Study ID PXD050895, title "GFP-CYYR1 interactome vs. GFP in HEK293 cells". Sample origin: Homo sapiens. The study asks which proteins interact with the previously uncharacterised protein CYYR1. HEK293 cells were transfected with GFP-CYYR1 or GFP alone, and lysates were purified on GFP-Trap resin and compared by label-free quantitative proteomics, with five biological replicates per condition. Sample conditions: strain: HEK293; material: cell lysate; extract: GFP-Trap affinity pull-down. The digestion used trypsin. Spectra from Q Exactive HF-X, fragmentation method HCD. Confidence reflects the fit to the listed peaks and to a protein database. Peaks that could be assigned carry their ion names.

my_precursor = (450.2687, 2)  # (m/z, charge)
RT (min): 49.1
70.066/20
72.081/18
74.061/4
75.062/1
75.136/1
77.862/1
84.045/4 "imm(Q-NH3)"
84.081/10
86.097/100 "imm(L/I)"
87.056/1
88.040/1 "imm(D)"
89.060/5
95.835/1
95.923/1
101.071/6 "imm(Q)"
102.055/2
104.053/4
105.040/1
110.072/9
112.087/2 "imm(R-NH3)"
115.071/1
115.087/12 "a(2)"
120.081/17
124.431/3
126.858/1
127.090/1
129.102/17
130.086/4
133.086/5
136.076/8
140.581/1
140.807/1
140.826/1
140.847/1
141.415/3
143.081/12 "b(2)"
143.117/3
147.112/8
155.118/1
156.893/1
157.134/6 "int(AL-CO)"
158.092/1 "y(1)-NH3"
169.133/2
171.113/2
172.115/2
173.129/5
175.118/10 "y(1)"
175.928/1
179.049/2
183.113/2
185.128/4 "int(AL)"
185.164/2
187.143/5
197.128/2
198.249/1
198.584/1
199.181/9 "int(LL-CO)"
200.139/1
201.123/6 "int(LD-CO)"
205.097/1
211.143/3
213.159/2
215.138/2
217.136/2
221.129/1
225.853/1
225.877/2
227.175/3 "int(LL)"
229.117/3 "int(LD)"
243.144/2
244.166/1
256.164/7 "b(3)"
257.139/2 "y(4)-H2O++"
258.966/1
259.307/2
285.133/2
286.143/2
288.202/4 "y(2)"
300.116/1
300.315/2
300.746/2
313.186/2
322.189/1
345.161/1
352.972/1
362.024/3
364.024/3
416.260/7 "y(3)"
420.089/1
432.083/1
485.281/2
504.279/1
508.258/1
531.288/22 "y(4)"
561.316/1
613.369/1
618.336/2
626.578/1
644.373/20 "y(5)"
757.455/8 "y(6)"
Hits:
1) AALLDQIR - almost certain
Modified residues: none; Formula: C39H70N12O12; Calculated mass: 898.5236 Da; Error: -0.9 ppm; Share of listed intensity explained: 51%; Backbone bonds with an ion: 6 of 7; Taxon: Homo sapiens; Residues the ladder does not order: none